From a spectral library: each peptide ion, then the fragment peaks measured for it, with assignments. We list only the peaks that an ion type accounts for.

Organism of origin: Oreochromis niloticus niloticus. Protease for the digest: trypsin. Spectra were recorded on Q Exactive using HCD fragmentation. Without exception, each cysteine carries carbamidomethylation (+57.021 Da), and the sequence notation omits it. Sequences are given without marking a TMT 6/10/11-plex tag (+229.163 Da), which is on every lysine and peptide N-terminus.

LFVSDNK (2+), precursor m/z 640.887
120.081/13 [F immonium],230.171/100 [cleaved tag],315.260/21 [a1],343.255/37 [b1],376.277/15 [y1],462.329/5 [a2],
473.293/3 [y2-NH3],490.322/58 [b2],561.398/4 [a3],589.393/12 [b3],605.349/6 [y3],676.425/4 [b4],
692.379/21 [y4],791.452/27 [b5],938.517/18 [y6]
Match confidence: confident

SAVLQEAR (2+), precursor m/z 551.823
101.071/11 [Q immonium],102.055/6 [E immonium],112.087/7 [R-NH3 immonium],158.092/17 [y1-NH3],175.119/41 [y1],229.129/9 [y2-NH3],
230.170/100 [cleaved tag],246.156/47 [y2],289.207/5 [a1],317.202/10 [b1],388.239/17 [b2],459.313/6 [a3],
487.307/35 [b3],600.392/22 [b4],728.451/22 [b5],786.446/5 [y7],857.492/12 [b6]
Match confidence: confident

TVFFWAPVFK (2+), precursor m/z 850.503
120.081/43 [F immonium],159.092/18 [W immonium],169.097/5 [internal AP],169.133/6 [internal PV-CO],197.128/6 [internal PV],230.170/100 [cleaved tag],
303.223/12 [a1],331.217/39 [b1],376.275/47 [y1],402.291/13 [a2],430.286/41 [b2],523.344/25 [y2],
577.354/40 [b3],696.428/12 [a4],719.465/65 [y4],724.423/33 [b4],790.503/26 [y5],882.507/11 [a5],
910.502/18 [b5],976.581/12 [y6],981.539/20 [b6],1123.651/9 [y7]
Match confidence: confident

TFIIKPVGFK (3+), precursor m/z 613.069
120.081/32 [F immonium],230.170/100 [cleaved tag],303.223/6 [a1],331.217/13 [b1],376.275/25 [y1],478.286/13 [b2],
531.361/19 [b5 2+],567.375/7 [y6 2+],580.365/18 [y3],591.370/16 [b3],623.917/5 [y7 2+],704.455/9 [b4],
753.992/6 [y9 2+],776.486/37 [y5]
Match confidence: confident

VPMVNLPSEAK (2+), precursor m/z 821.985
201.106/8 [internal PM-CO],229.101/12 [internal PM],230.171/100 [cleaved tag],301.244/53 [a1],328.170/7 [internal PMV],329.239/72 [b1],
376.277/19 [y1],442.213/11 [internal PMVN],447.314/18 [y2],555.297/5 [internal PMVNL],557.334/8 [b3],576.357/5 [y3],
656.403/6 [b4],760.443/55 [y5],770.446/10 [b5],812.979/3 [p-H2O 2+],813.476/5 [p-NH3 2+],855.536/3 [a6],
873.527/7 [y6],883.532/8 [b6],987.570/13 [y7],1086.635/4 [y8],1196.658/3 [b9],1314.734/29 [y10]
Match confidence: confident